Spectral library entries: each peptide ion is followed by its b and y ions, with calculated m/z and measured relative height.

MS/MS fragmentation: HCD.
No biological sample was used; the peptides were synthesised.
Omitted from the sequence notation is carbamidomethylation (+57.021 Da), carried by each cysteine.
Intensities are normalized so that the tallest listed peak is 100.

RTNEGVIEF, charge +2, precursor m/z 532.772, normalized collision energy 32
166.09 Th, 50 y1
251.12 Th, 2 b4++
279.64 Th, 5 b5++
295.13 Th, 6 y2
329.17 Th, 2 b6++
372.20 Th, 1 b3
408.21 Th, 2 y3
501.24 Th, 5 b4
558.26 Th, 22 b5
657.33 Th, 100 b6
770.42 Th, 75 b7
899.46 Th, 55 b8

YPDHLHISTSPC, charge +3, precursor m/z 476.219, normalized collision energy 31
179.05 Th, 72 y1
261.12 Th, 5 b2
276.10 Th, 100 y2
363.13 Th, 2 y3
376.15 Th, 4 b3
382.18 Th, 22 b6++
438.72 Th, 20 b7++
482.24 Th, 24 b8++
513.21 Th, 3 b4
526.25 Th, 1 y9++
532.76 Th, 8 b9++
576.28 Th, 14 b10++
624.80 Th, 1 b11++
626.29 Th, 6 b5
763.35 Th, 30 b6
876.44 Th, 11 b7
963.47 Th, 2 b8
1064.52 Th, 1 b9
1151.55 Th, 1 b10

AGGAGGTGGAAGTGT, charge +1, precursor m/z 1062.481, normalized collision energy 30
177.09 Th, 9 y2
186.09 Th, 19 b3
257.12 Th, 30 b4
314.15 Th, 51 b5
335.16 Th, 16 y4
371.17 Th, 50 b6
406.19 Th, 41 y5
472.22 Th, 67 b7
477.23 Th, 11 y6
529.24 Th, 46 b8
534.25 Th, 23 y7
586.26 Th, 48 b9
591.27 Th, 42 y8
657.30 Th, 100 b10
692.32 Th, 53 y9
728.33 Th, 50 b11
749.34 Th, 22 y10
785.35 Th, 12 b12
806.36 Th, 22 y11
886.40 Th, 12 b13

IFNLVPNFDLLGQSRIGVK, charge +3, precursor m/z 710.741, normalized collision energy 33
147.11 Th, 13 y1
261.16 Th, 26 b2
375.20 Th, 36 b3
488.29 Th, 5 b4
659.42 Th, 9 y6
666.89 Th, 4 y12++
772.43 Th, 100 y14++
821.97 Th, 21 y15++
844.50 Th, 24 y8
935.53 Th, 7 y17++
957.58 Th, 24 y9
1070.67 Th, 8 y10
1185.69 Th, 4 y11
1543.86 Th, 11 y14

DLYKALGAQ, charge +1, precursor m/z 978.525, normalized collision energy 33
147.08 Th, 9 y1
218.11 Th, 2 y2
229.12 Th, 48 b2
275.14 Th, 4 y3
392.18 Th, 40 b3
459.26 Th, 4 y5
520.28 Th, 16 b4
587.35 Th, 20 y6
591.31 Th, 100 b5
704.40 Th, 30 b6
750.41 Th, 6 y7
761.42 Th, 11 b7
832.46 Th, 11 b8

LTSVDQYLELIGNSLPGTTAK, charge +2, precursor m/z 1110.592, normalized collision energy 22
147.11 Th, 3 y1
218.15 Th, 4 y2
319.20 Th, 4 y3
477.27 Th, 3 y5
574.32 Th, 100 y6
687.40 Th, 9 y7
774.44 Th, 7 y8
807.39 Th, 6 b7
888.48 Th, 12 y9
920.47 Th, 6 b8
945.50 Th, 74 y10
1003.53 Th, 5 y19++
1049.52 Th, 11 b9
1058.58 Th, 22 y11
1162.60 Th, 14 b10
1171.67 Th, 15 y12
1275.68 Th, 25 b11
1300.71 Th, 13 y13
1332.70 Th, 5 b12
1413.79 Th, 12 y14
1446.75 Th, 5 b13
1533.78 Th, 5 b14
1646.86 Th, 11 b15